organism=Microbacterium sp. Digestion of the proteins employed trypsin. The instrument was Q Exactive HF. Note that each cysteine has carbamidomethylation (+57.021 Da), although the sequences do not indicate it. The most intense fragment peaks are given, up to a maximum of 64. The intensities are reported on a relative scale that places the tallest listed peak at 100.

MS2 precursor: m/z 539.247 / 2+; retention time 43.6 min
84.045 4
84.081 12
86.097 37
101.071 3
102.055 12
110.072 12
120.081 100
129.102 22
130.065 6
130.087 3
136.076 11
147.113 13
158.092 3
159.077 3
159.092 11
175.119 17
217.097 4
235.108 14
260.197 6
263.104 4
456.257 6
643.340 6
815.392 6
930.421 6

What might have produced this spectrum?
FDGDGYYIK (very high, 99%)

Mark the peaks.
120.08 immonium F, 86.10 immonium L/I, 129.10 y1-H2O, 235.11 a2, 147.11 y1, 84.08 immonium K-NH3, 136.08 immonium Y, 930.42 y8, 260.20 y2, 815.39 y7, 643.34 y5, 263.10 b2, 130.09 y1-NH3

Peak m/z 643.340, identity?
mz=643.340; ion=y5; description=the last 5 residues (GYYIK), charge 1+

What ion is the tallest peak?
The ion observed at m/z 120.081 is immonium F. It represents the immonium ion of phenylalanine.